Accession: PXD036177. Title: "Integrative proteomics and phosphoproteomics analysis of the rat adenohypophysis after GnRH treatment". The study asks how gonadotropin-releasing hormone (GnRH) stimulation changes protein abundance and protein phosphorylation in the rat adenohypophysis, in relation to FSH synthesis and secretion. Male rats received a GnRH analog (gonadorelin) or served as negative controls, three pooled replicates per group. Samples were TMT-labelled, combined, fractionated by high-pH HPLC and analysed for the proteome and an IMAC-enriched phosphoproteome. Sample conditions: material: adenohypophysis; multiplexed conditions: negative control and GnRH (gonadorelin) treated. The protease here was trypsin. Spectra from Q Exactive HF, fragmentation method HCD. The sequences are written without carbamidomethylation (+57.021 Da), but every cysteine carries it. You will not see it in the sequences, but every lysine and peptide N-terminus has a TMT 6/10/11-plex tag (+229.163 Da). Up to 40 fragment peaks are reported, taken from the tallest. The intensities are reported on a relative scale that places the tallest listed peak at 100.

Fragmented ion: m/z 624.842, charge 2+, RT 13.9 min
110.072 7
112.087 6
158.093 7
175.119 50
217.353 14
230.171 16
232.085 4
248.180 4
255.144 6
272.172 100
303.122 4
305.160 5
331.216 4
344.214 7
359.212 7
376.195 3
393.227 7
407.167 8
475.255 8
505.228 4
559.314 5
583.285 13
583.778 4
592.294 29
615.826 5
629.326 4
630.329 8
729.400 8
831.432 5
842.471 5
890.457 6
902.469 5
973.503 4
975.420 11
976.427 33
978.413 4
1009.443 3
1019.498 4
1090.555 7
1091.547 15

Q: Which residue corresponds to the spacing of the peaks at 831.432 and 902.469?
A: Here the gap is 71.037, a match for alanine (A) with its residue mass of 71.037.

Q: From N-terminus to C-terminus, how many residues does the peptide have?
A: 10 residues in total.

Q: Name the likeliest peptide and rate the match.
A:
1. ESLSGQAATR - secure, 98%

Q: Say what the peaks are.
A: 175.119 is y1 +R, 890.457 is y9, 359.212 is b1 +E, 559.314 is b3 +SL, 831.432 is b6 +SGQ, 902.469 is b7 +A, 973.503 is b8 +A, 158.093 is y1-NH3, 331.216 is a1, 615.826 is p-H2O^2, 112.087 is R-NH3 immonium